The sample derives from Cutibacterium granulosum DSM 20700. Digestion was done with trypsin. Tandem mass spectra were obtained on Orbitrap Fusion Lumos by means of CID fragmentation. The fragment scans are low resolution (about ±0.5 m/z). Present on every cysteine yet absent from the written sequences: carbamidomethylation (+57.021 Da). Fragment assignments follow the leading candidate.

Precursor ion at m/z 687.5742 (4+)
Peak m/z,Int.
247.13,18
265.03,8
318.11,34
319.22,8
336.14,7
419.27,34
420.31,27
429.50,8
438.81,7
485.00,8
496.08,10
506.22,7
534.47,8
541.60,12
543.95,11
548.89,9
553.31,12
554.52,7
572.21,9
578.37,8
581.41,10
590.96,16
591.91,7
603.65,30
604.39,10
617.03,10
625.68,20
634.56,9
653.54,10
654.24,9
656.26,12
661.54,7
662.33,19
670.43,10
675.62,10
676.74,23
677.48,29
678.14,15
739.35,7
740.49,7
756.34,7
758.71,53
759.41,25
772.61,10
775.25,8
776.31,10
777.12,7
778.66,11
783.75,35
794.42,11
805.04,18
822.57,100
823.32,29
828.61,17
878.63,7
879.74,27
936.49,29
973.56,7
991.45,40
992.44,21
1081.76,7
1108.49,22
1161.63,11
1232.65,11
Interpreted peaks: 677.48 [y5] | 603.65 [y10++] | 758.71 [y12++ +YF] | 506.22 [y12+++] | 822.57 [y14++ +GA] | 548.89 [y14+++] | 936.49 [y16++ +DL] | 805.04 [y22+++] | 828.61 [y23+++ +A] | 265.03 [b2 +YT] | 336.14 [b3 +A] | 662.33 [b7] | 775.25 [b8 +L] | 438.81 [b9++ +T] | 1161.63 [b12 +DLG] | 581.41 [b12++] | 1232.65 [b13 +A] | 617.03 [b13++] | 247.13 [b2-H2O] | 318.11 [b3-H2O] | 991.45 [y8 or b10]
Assignment: YTAPGGDLTDLGAYFVDADQHVEHR
ID confidence: 0.99
Formula: C121H175N33O41 | Bond coverage: 10 of 24 | Measured neutral mass: 2746.268 Da | Residues whose order the peaks leave open: Y1-T2, P4-D7, D10-L11, Y14-F15, V16-Q20, H21-R25